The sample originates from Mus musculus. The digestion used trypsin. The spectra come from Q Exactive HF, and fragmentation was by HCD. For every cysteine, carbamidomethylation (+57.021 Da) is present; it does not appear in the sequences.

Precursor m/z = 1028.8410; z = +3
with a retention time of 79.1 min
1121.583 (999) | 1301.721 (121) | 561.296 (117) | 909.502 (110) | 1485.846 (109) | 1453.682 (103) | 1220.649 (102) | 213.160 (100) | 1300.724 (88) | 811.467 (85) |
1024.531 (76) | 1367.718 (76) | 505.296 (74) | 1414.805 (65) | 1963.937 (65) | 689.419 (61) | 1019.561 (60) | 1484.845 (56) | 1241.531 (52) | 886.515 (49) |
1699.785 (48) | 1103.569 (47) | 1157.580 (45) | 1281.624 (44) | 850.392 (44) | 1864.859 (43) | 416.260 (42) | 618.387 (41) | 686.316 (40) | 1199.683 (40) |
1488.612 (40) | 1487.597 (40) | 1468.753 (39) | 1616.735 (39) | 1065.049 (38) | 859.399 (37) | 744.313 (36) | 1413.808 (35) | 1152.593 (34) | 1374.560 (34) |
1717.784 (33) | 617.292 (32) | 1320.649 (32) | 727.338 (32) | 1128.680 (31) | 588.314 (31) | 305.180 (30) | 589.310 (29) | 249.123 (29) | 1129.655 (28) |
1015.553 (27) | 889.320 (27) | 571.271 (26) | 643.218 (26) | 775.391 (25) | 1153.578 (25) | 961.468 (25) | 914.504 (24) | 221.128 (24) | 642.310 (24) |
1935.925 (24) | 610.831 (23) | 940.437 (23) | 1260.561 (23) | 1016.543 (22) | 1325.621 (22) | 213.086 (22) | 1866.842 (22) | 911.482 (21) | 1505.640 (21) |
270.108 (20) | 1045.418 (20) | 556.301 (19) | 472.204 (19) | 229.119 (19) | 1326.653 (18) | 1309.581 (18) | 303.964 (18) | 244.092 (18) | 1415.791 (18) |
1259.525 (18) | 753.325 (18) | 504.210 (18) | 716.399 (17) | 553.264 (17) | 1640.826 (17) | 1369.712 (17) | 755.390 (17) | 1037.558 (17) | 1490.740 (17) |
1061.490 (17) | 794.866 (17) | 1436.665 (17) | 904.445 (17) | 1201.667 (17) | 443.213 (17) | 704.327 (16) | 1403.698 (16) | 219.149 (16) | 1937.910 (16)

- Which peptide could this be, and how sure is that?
  LVIDDVRPEDEGDYTFVPDGYALSLSAK (99%)

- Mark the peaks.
  int(PD) 213.086
b2 213.160
int(TF-CO) 221.128
int(TF) 249.123
int(PDG) 270.108
y3 305.180
int(VIDD) 443.213
int(PDGYA) 504.210
y5 505.296
b5 556.301
y11 2+ 561.296
y12 2+ 610.831
int(PDGYAL) 617.292
y6 618.387
int(PEDEGD) 643.218
y7 689.419
b13 2+ 727.338
b7 811.467
b15-H2O 2+ 850.392
b15 2+ 859.399
y9 909.502
b9-H2O 1019.561
y10 1024.531
b9 1037.558
y11-H2O 1103.569
y11 1121.583
b10 1152.593
y12 1220.649
b11 1281.624
b12-H2O 1320.649
b24-NH3 2+ 1325.621
y13 1367.718
y26 2+ 1436.665
b13 1453.682
y14 1468.753
b14 1616.735
b15-H2O 1699.785
b15 1717.784
b16 1864.859
a17 1935.925
b17 1963.937
Probable second peptide in the scan: EVENVAITALEGLKGDLAGR [z=2] - b2 229.119, y4 416.260, b4 472.204, b5 571.271, b6 642.310, y7 716.399, b7 755.390, y9 886.515, y10 1015.553, y13 1300.724, y14 1413.808, y15 1484.845